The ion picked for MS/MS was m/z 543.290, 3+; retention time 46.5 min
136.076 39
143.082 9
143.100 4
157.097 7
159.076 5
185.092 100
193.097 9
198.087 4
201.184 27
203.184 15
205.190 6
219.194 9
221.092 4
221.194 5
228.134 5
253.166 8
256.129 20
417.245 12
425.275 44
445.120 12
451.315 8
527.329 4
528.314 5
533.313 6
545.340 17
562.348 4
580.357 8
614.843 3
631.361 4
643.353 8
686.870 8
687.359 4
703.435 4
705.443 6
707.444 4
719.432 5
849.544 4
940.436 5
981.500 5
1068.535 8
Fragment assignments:
- y1+ +K(+304.21), 451.315
- y2+ +E, 580.357
- y4+ +LR, 849.544
- y4++, 425.275
- y6++ +TD, 533.313
- y7++ +Y, 614.843
- y8++ +G, 643.353
- y9++ +S, 686.870
- b2+ +(+42.01)-AA, 185.092
- b3+ +A, 256.129
- y2-H2O+, 562.348
- y3-NH3+, 719.432
- a2+, 157.097
- a3+, 228.134
- internal-AA, 143.082
- internal-AS, 159.076
- internal-GY-CO, 193.097
- internal-GY, 221.092
- Imm-Y, 136.076
Top hit: (+42.01)-AAASGYTDLREK(+304.21) - 99%
Monoisotopic mass: 1626.8520 Da
Share of listed intensity explained: 64%
Backbone bonds with an ion: 8 of 11
From protein: RNA demethylase ALKBH5 (Alkbh5, D3ZKD3)
Protein positions: 2-13

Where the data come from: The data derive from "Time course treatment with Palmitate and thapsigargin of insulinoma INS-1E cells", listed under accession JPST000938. This one is from Rattus rattus. Recorded for this sample: material: INS-1E insulinoma cells; strain: INS-1E. Protease for the digest: trypsin. Tandem mass spectra were obtained on LTQ Orbitrap Velos by means of HCD fragmentation.